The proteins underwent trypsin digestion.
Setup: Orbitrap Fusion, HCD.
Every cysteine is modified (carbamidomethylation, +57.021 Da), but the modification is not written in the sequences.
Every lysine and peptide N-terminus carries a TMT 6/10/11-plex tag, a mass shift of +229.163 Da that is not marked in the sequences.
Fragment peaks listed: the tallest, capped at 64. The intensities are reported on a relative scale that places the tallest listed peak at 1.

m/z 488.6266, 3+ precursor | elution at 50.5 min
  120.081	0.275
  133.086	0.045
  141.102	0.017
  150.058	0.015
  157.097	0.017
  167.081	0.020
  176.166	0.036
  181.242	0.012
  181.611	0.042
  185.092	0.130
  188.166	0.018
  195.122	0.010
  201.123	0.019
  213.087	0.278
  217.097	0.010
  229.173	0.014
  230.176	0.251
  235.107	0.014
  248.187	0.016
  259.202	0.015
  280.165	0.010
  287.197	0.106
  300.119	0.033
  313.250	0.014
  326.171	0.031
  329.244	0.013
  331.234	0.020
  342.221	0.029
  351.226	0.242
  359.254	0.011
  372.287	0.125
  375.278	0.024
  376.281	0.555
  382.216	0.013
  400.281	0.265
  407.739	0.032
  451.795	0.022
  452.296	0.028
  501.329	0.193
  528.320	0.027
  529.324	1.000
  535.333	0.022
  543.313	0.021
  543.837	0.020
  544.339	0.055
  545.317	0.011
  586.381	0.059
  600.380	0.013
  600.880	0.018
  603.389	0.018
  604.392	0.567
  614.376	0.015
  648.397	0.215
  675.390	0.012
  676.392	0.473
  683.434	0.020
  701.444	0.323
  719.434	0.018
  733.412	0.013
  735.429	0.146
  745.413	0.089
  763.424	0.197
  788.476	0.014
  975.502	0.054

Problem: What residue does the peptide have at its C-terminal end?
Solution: Lysine, symbol K.

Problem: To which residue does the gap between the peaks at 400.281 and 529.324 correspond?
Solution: A gap of 129.043 fits glutamate (E), residue mass 129.043.

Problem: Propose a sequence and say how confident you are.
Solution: {"GLEFSPDLK": 0.99}

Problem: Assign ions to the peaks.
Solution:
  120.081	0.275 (immonium F)
  133.086	0.045 (unknown)
  141.102	0.017 (unknown)
  150.058	0.015 (unknown)
  157.097	0.017 (internal SP-CO)
  167.081	0.020 (internal SP-H2O)
  176.166	0.036 (unknown)
  181.242	0.012 (unknown)
  181.611	0.042 (unknown)
  185.092	0.130 (internal SP)
  188.166	0.018 (unknown)
  195.122	0.010 (unknown)
  201.123	0.019 (unknown)
  213.087	0.278 (internal PD)
  217.097	0.010 (internal FS-H2O)
  229.173	0.014 (unknown)
  230.176	0.251 (unknown)
  235.107	0.014 (internal FS)
  248.187	0.016 (unknown)
  259.202	0.015 (a1)
  280.165	0.010 (unknown)
  287.197	0.106 (b1)
  300.119	0.033 (internal SPD)
  313.250	0.014 (unknown)
  326.171	0.031 (internal PDL)
  329.244	0.013 (unknown)
  331.234	0.020 (unknown)
  342.221	0.029 (y4-H2O++)
  351.226	0.242 (y4++)
  359.254	0.011 (y1-NH3)
  372.287	0.125 (a2)
  375.278	0.024 (unknown)
  376.281	0.555 (y1)
  382.216	0.013 (unknown)
  400.281	0.265 (b2)
  407.739	0.032 (unknown)
  451.795	0.022 (unknown)
  452.296	0.028 (unknown)
  501.329	0.193 (a3)
  528.320	0.027 (unknown)
  529.324	1.000 (b3)
  535.333	0.022 (unknown)
  543.313	0.021 (unknown)
  543.837	0.020 (unknown)
  544.339	0.055 (unknown)
  545.317	0.011 (unknown)
  586.381	0.059 (y3-H2O)
  600.380	0.013 (unknown)
  600.880	0.018 (unknown)
  603.389	0.018 (unknown)
  604.392	0.567 (y3)
  614.376	0.015 (unknown)
  648.397	0.215 (a4)
  675.390	0.012 (unknown)
  676.392	0.473 (b4)
  683.434	0.020 (y4-H2O)
  701.444	0.323 (y4)
  719.434	0.018 (unknown)
  733.412	0.013 (unknown)
  735.429	0.146 (a5)
  745.413	0.089 (b5-H2O)
  763.424	0.197 (b5)
  788.476	0.014 (y5)
  975.502	0.054 (b7)